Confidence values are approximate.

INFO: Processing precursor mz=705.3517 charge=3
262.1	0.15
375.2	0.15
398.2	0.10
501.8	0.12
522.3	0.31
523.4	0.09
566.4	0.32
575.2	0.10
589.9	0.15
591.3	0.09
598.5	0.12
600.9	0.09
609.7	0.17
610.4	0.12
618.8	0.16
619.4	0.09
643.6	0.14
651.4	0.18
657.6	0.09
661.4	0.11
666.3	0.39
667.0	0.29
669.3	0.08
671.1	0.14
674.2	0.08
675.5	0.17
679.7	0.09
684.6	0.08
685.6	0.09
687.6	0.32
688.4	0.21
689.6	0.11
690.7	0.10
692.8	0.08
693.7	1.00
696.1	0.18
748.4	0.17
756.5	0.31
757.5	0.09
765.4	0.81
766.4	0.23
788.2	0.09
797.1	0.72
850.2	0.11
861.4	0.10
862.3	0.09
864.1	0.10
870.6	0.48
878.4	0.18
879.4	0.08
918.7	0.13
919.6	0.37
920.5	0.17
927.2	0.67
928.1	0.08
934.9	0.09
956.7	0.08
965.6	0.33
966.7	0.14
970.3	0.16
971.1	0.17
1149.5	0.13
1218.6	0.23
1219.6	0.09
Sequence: SPGGVSSALYTESINEFLSR
Estimated probability: 99%
Modified residues: none
Error: +0.2 ppm
Bond coverage: 10 of 19
Precursor neutral mass: 2113.033 Da
Residues the ladder does not order: S1-V5, S6-L9, T11-E12, S19-R20
Fragment matches: 375.2 y3+, 522.3 y4+, 651.4 y5+, 765.4 y6+, 965.6 y8+, 598.5 y10++, 398.2 b5+, 756.5 b9+, 919.6 b10+, 1149.5 b12+, 618.8 b13++, 675.5 b14++, 797.1 b16++, 870.6 b17++, 927.2 b18++, 748.4 y6-NH3+, 850.2 y15-H2O++, 501.8 b11-H2O++, 566.4 b12-H2O++, 1218.6 b13-H2O+, 666.3 b14-H2O++, 523.4 y4+ isotope, 757.5 b9+ isotope, 766.4 y6+ isotope, 920.5 b10+ isotope, 966.7 y8+ isotope, 1219.6 b13-H2O+ isotope

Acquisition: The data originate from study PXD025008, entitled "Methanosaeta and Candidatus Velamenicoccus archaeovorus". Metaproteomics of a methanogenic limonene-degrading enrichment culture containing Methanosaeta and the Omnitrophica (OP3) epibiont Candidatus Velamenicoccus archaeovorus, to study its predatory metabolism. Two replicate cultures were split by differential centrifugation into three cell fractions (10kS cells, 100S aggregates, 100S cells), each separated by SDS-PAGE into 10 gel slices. Proteolysis was carried out with trypsin. Acquisition details: instrument LTQ Orbitrap Velos, fragmentation CID. Fragment m/z values are accurate only to about 0.5.